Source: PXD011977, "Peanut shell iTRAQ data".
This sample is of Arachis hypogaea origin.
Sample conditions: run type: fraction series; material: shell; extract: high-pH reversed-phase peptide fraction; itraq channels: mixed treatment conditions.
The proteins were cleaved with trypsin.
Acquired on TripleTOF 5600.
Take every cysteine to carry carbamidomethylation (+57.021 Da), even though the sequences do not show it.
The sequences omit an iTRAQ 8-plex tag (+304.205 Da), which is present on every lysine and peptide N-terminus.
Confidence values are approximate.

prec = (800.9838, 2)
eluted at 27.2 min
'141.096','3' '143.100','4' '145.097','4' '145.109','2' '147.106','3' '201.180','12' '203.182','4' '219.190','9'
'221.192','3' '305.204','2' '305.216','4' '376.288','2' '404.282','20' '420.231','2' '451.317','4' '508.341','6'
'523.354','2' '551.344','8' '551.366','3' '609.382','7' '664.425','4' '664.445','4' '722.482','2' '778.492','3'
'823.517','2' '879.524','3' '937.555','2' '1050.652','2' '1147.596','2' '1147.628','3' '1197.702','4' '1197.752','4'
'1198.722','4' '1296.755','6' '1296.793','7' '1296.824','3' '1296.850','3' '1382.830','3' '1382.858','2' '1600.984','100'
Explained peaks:
y1+ +K	451.317
y2+ +G	508.341
y3+ +T	609.382
y4+ +I	722.482
y5+ +T	823.517
y6+ +N	937.555
y7+ +L	1050.652
y8+ +F	1197.702
b1+ +V	404.282
b2+ +F	551.344
b3+ +L	664.425
b5+ +NT	879.524
a1+	376.288
a2+	523.354
precursor+	1600.984
Hits:
1) VFLNTITGK (confidence 0.99)
Mods: only the fixed ones
Precursor mass error: -17.4 ppm
Matched intensity: 63%
Backbone bonds with an ion: 8 of 8
Precursor neutral mass: 1599.953 Da
Order not fixed by the main ion series: none